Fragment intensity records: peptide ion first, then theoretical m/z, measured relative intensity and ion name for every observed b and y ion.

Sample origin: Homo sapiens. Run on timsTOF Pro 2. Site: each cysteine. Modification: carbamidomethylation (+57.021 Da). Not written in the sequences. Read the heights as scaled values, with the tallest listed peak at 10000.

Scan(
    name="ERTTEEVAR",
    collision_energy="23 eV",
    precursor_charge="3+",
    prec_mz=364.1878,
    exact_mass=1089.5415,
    msms=[(244.627,4465,"b4(2+)"),(246.156,2678,"y2"),(286.151,4465,"b2"),(345.224,4019,"y3"),(387.199,2009,"b3"),(474.267,5044,"y4"),(488.246,7456,"b4"),(603.310,4419,"y5"),(617.289,10000,"b5"),(704.357,2366,"y6"),(746.332,7144,"b6")]
)

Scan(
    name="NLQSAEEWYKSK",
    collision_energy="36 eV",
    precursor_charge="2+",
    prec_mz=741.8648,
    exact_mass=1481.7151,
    msms=[(356.193,7075,"b3"),(362.240,8232,"y3"),(443.225,10000,"b4"),(514.262,1403,"b5"),(525.303,732,"y4"),(643.305,1403,"b6"),(711.382,3354,"y5"),(772.347,2927,"b7"),(840.425,2439,"y6"),(969.468,4268,"y7"),(1040.505,5791,"y8"),(1121.490,3477,"b9"),(1127.537,8965,"y9"),(1255.595,6465,"y10")]
)

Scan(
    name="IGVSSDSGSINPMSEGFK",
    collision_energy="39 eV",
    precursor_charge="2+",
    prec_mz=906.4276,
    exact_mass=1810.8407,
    msms=[(270.181,4802,"b3"),(294.181,5195,"y2"),(351.203,4011,"y3"),(357.213,1130,"b4"),(444.245,3333,"b5"),(480.245,3447,"y4"),(559.272,3955,"b6"),(567.277,1864,"y5"),(646.304,2712,"b7"),(698.318,2993,"y6"),(703.326,2542,"b8"),(790.358,3728,"b9"),(795.371,10000,"y7"),(903.442,3276,"b10"),(909.413,3220,"y8"),(1017.485,3899,"b11"),(1022.498,2147,"y9"),(1109.530,2937,"y10"),(1166.551,4519,"y11"),(1245.578,565,"b13"),(1253.583,2993,"y12"),(1332.610,621,"b14"),(1368.610,1864,"y13"),(1455.642,2317,"y14"),(1542.674,1356,"y15")]
)

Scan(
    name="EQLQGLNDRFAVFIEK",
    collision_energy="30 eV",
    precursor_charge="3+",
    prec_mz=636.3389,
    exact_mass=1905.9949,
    msms=[(276.155,772,"y2"),(371.193,2134,"b3"),(389.239,1219,"y3"),(536.308,1179,"y4"),(556.273,468,"b5"),(562.809,1179,"y9(2+)"),(619.830,1586,"y10(2+)"),(635.376,1586,"y5"),(669.357,1077,"b6"),(676.372,1951,"y11(2+)"),(704.883,10000,"y12(2+)"),(706.413,874,"y6"),(768.912,3984,"y13(2+)"),(825.454,2317,"y14(2+)"),(853.482,1464,"y7"),(1124.610,488,"y9"),(1238.653,1118,"y10"),(1272.633,1158,"b11")]
)

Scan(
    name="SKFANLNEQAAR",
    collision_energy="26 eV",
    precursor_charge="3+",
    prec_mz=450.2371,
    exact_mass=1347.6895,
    msms=[(216.134,3225,"b2"),(246.156,1796,"y2"),(317.193,5264,"y3"),(363.203,1306,"b3"),(388.208,2612,"b7(2+)"),(401.214,1102,"y7(2+)"),(434.240,1674,"b4"),(445.252,10000,"y4"),(458.236,3796,"y8(2+)"),(548.283,2856,"b5"),(552.278,3062,"b10(2+)"),(574.294,7305,"y5"),(661.367,4124,"b6"),(688.337,7593,"y6"),(775.410,2205,"b7"),(801.421,1837,"y7"),(904.452,408,"b8"),(915.464,2041,"y8"),(986.501,939,"y9")]
)

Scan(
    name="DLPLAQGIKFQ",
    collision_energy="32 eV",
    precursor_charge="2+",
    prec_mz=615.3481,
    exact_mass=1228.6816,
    msms=[(229.118,3926,"b2"),(294.145,2336,"y2"),(326.171,3083,"b3"),(422.240,2571,"y3"),(439.255,2009,"b4"),(510.292,1776,"b5"),(592.345,7339,"y5"),(638.351,3457,"b6"),(695.372,934,"b7"),(720.404,2898,"y6"),(791.441,10000,"y7"),(808.456,2009,"b8"),(904.525,1401,"y8"),(936.551,2336,"b9"),(1001.578,4907,"y9"),(1083.620,1449,"b10")]
)

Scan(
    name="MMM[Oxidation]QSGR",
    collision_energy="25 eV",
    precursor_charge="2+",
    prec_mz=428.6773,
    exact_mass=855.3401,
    msms=[(263.088,3999,"b2"),(319.172,3513,"y3"),(410.124,1024,"b3"),(447.231,4438,"y4"),(538.182,1268,"b4"),(594.266,7803,"y5"),(625.214,1317,"b5"),(725.307,10000,"y6")]
)